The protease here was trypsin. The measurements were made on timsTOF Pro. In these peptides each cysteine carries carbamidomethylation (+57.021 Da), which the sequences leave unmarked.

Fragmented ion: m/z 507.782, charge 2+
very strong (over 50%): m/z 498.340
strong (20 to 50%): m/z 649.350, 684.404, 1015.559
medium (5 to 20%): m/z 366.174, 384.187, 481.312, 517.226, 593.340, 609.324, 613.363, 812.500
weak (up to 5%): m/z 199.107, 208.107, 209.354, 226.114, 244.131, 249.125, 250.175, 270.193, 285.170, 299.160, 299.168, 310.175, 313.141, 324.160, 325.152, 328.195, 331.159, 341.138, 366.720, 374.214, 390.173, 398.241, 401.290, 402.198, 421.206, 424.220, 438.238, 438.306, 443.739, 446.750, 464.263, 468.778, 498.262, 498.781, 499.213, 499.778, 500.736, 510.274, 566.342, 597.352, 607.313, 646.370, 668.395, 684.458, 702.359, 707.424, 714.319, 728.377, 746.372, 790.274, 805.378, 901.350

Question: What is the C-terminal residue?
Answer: Arginine (R).

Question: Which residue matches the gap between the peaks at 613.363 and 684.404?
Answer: The gap is 71.041, which matches alanine (A), residue mass 71.037.

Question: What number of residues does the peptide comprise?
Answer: Peptide length = 9 residues.

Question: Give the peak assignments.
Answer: y3 +LIR (401.290), y4 +P (498.340), y5 +D (613.363), y6 +A (684.404), y7 +K (812.500), y8(2+) +D (464.263), b3 +SDK (331.159), b4 +A (402.198), b5 +D (517.226), y2-H2O (270.193), y4-NH3 (481.312), y7-NH3(2+) (398.241), b4-H2O (384.187), b5-H2O (499.213), parent-H2O(2+) (498.781), int(DK) (244.131)

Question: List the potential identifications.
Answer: SDKADPLIR, probability 0.99

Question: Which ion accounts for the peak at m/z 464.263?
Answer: At m/z 464.263 the ion is y8(2+), which denotes the last 8 residues (DKADPLIR), charge 2+.

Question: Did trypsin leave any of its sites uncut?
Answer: missed=1; after K3.

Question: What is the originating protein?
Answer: Beta-barrel assembly machine (BAM) protein BamF (bamF, A0A0H3C6G4), residues 101 to 109.

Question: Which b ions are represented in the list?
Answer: b3, b4 and b5.